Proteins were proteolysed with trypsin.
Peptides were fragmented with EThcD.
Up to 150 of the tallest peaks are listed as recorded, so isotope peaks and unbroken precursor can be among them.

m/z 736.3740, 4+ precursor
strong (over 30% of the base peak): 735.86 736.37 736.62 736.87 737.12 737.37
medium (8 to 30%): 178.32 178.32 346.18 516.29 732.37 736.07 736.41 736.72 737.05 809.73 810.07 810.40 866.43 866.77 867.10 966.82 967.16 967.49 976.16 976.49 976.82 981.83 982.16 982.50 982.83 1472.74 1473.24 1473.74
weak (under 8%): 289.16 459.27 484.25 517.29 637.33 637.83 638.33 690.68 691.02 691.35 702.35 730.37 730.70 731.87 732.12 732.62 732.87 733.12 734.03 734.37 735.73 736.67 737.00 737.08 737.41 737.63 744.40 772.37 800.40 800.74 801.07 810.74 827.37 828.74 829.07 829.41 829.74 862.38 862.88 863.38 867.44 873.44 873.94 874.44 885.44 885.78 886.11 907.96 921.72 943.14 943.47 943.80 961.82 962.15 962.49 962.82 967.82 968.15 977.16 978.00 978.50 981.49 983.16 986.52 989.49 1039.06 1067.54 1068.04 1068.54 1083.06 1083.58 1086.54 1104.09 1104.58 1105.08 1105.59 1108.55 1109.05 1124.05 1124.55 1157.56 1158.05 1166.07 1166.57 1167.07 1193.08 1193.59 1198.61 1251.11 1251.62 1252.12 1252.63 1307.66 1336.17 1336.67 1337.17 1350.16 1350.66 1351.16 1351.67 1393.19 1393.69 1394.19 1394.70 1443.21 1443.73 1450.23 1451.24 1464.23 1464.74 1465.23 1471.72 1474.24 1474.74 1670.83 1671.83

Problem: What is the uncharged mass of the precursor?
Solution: Neutral mass: 2941.467 Da; formula: (m/z − 1.00728) × 4.

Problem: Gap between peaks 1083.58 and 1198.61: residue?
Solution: Gap: 115.03 | Match: aspartate (D) | Residue mass: 115.03

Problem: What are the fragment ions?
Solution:
y2 +NR: 289.16
y3 +G: 346.18
y4 +L: 459.27
y5 +G: 516.29
y7 +DI: 744.40
y8 +E: 873.44
y16 2+: 907.96
y18 2+ +YR: 1067.54
z10: 1083.58
z11 +D: 1198.61
z15: 1670.83
z19 2+: 1124.05
z23 2+: 1350.16
z24 3+ +Q: 943.14
b13 2+: 800.40
b17 3+: 690.68
b19 2+ +ED: 1157.56
b20 3+ +I: 809.73
b21 3+ +G: 828.74
b22 3+ +L: 866.43
b23 3+ +G: 885.44
c8: 989.49
c10 2+ +RQ: 637.33
c18 2+: 1108.55
c19 2+ +D: 1166.07
c21 2+ +IG: 1251.11
c22 2+ +L: 1307.66
c23 2+ +G: 1336.17
c24 2+ +N: 1393.19
z15+H: 1671.83
precursor-H2O 4+: 731.87
precursor-NH3 4+: 732.12
precursor 4+: 736.37
precursor 3+: 981.49
y5 isotope: 517.29
c10 2+ isotope: 637.83
c10 2+ 2nd isotope: 638.33
b17 3+ isotope: 691.02
b17 3+ 2nd isotope: 691.35
precursor-NH3 4+ isotope: 732.37
precursor-NH3 4+ 2nd isotope: 732.62
precursor-NH3 4+ 3rd isotope: 732.87
precursor 4+ isotope: 736.62
precursor 4+ 2nd isotope: 736.87
b20 3+ isotope: 810.07
b20 3+ 2nd isotope: 810.40
b20 3+ 3rd isotope: 810.74
b21 3+ isotope: 829.07
b21 3+ 2nd isotope: 829.41
b21 3+ 3rd isotope: 829.74
b22 3+ isotope: 866.77
b22 3+ 2nd isotope: 867.10
b22 3+ 3rd isotope: 867.44
y8 isotope: 874.44
b23 3+ isotope: 885.78
b23 3+ 2nd isotope: 886.11
z24 3+ isotope: 943.47
z24 3+ 2nd isotope: 943.80
precursor 3+ isotope: 981.83
precursor 3+ 2nd isotope: 982.16
precursor 3+ 3rd isotope: 982.50
y18 2+ isotope: 1068.04
y18 2+ 2nd isotope: 1068.54
c18 2+ isotope: 1109.05
z19 2+ isotope: 1124.55
b19 2+ isotope: 1158.05
c19 2+ isotope: 1166.57
c19 2+ 2nd isotope: 1167.07
c21 2+ isotope: 1251.62
c21 2+ 2nd isotope: 1252.12
c21 2+ 3rd isotope: 1252.63
c23 2+ isotope: 1336.67
c23 2+ 2nd isotope: 1337.17
z23 2+ isotope: 1350.66
z23 2+ 2nd isotope: 1351.16
z23 2+ 3rd isotope: 1351.67
c24 2+ isotope: 1393.69
c24 2+ 2nd isotope: 1394.19
c24 2+ 3rd isotope: 1394.70

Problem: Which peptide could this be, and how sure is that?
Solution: {"VQAMLHEYRQETIEDLLEDIGLGNR": 0.99}